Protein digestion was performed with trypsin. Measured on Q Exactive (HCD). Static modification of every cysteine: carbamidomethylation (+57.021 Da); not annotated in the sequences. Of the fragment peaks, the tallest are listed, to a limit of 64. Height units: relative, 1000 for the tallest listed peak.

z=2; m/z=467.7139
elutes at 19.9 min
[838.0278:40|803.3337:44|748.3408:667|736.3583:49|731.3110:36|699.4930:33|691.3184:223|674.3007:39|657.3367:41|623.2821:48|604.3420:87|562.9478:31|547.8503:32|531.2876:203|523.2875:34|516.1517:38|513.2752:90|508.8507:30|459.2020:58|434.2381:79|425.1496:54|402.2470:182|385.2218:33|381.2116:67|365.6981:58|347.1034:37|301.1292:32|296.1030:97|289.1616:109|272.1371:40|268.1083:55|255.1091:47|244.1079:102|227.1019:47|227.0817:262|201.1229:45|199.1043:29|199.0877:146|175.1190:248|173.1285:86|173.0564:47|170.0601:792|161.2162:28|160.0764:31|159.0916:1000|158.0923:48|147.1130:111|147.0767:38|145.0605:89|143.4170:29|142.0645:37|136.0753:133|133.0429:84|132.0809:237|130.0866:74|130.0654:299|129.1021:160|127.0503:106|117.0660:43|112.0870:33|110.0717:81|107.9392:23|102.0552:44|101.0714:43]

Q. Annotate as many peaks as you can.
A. 102.0552 -> immonium E; 112.0870 -> immonium R-NH3; 133.0429 -> immonium C(cam); 158.0923 -> y1-NH3; 159.0916 -> immonium W; 175.1190 -> y1; 244.1079 -> b2; 272.1371 -> y2-NH3; 289.1616 -> y2; 347.1034 -> internal-GCE; 385.2218 -> y3-NH3; 402.2470 -> y3; 459.2020 -> p-NH3^2+; 513.2752 -> y4-H2O; 531.2876 -> y4; 691.3184 -> y5; 731.3110 -> y6-NH3; 748.3408 -> y6

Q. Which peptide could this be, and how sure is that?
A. WGCELNR, near certain

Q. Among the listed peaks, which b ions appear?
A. b2.

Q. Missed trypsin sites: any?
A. No site was missed.